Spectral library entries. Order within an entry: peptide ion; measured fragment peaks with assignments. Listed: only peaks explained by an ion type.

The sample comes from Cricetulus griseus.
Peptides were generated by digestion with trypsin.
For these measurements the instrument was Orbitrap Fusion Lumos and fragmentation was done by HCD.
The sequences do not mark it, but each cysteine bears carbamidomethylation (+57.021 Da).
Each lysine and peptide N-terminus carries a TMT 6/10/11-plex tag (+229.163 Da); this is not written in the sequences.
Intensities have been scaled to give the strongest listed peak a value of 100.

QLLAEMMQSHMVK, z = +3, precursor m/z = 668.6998
197.103: 6 (internal-SH-CO)
225.098: 11 (internal-SH)
230.170: 45 (cleaved tag)
260.106: 5 (internal-MQ)
269.107: 6 (internal-HM)
330.234: 5 (a1)
356.139: 5 (internal-SHM)
358.229: 22 (b1)
372.226: 13 (y4^2+)
376.276: 52 (y1)
443.318: 5 (a2)
471.312: 26 (b2)
475.344: 67 (y2)
584.397: 34 (b3)
606.384: 77 (y3)
655.434: 35 (b4)
690.852: 5 (b10-H2O^2+)
743.444: 22 (y4)
756.482: 9 (a5)
784.476: 100 (b5)
830.475: 19 (y5)
887.522: 5 (a6)
915.517: 60 (b6)
941.507: 5 (y6-NH3)
958.535: 8 (y6)
1018.563: 3 (a7)
1046.557: 21 (b7)
1089.573: 5 (y7)
1174.617: 14 (b8)
1243.639: 8 (b9-H2O)
1261.648: 13 (b9)
Confidence: almost certain

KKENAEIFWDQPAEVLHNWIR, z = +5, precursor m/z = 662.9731
120.081: 30 (Imm-F)
141.102: 8 (internal-PA-CO)
159.092: 41 (Imm-W)
169.097: 13 (internal-PA)
175.119: 17 (y1)
230.170: 20 (cleaved tag)
298.140: 20 (internal-PAE)
302.114: 7 (internal-WD)
363.197: 13 (y5^2+)
397.209: 8 (internal-PAEV)
420.275: 8 (b5^3+)
463.289: 56 (b6^3+)
474.283: 9 (y3)
500.984: 37 (b7^3+)
550.007: 33 (b8^3+)
588.326: 31 (y4)
612.033: 7 (b9^3+)
617.839: 16 (y10^2+)
629.908: 9 (b5^2+)
650.376: 47 (b10^3+)
673.359: 9 (y11-NH3^2+)
693.062: 12 (b11^3+)
694.430: 100 (b6^2+)
725.385: 54 (y5)
750.972: 50 (b7^2+)
824.506: 41 (b8^2+)
838.469: 41 (y6)
937.537: 25 (y7)
975.059: 23 (b10^2+)
975.561: 39 (b10^2+ isotope)
1039.088: 10 (b11^2+)
1039.590: 16 (b11^2+ isotope)
1066.580: 28 (y8)
1137.616: 18 (y9)
1234.670: 28 (y10)
Confidence: almost certain

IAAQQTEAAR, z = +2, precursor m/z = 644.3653
158.092: 8 (y1-NH3)
175.119: 47 (y1)
230.170: 100 (cleaved tag)
300.167: 8 (y3-NH3)
315.259: 30 (a1)
317.193: 23 (y3)
343.255: 41 (b1)
414.291: 21 (b2)
485.329: 23 (b3)
547.284: 6 (y5)
585.392: 9 (a4)
613.388: 34 (b4)
635.851: 7 (parent-NH3^2+)
741.446: 21 (b5)
803.401: 11 (y7)
874.439: 20 (y8)
945.475: 56 (y9)
971.539: 15 (b7)
Confidence: almost certain

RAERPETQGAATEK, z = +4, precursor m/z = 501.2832
230.170: 39 (cleaved tag)
244.158: 11 (y2-H2O^2+)
323.520: 6 (b6^3+)
376.276: 96 (y1)
399.889: 22 (b8^3+)
418.896: 58 (b9^3+)
442.576: 21 (b10^3+)
476.264: 13 (b6-NH3^2+)
484.778: 8 (b6^2+)
487.308: 23 (y2-H2O)
496.780: 4 (parent-H2O^4+)
505.319: 91 (y2)
526.295: 5 (b7-H2O^2+)
526.789: 6 (b7-NH3^2+)
535.302: 10 (b7^2+)
586.351: 4 (b3)
588.355: 6 (y3-H2O)
590.818: 9 (b8-NH3^2+)
599.331: 15 (b8^2+)
606.366: 58 (y3)
618.836: 5 (b9-H2O^2+)
619.329: 38 (b9-NH3^2+)
627.842: 100 (b9^2+)
654.847: 20 (b10-NH3^2+)
659.393: 10 (y4-H2O)
663.360: 59 (b10^2+)
677.403: 22 (y4)
690.366: 6 (b11-NH3^2+)
698.878: 19 (b11^2+)
740.397: 7 (b12-H2O^2+)
Confidence: almost certain

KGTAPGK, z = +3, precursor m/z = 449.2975
230.170: 82 (cleaved tag)
265.679: 12 (y3^2+)
294.218: 7 (b1^2+)
322.729: 11 (b2^2+)
373.253: 45 (b3^2+)
376.277: 24 (y1)
408.771: 24 (b4^2+)
433.298: 31 (y2)
485.809: 6 (b6^2+)
530.351: 100 (y3)
587.429: 7 (b1)
601.388: 23 (y4)
644.450: 6 (b2)
702.436: 6 (y5)
717.503: 12 (a3)
745.499: 16 (b3)
759.457: 29 (y6)
788.540: 14 (a4)
816.536: 15 (b4)
Confidence: almost certain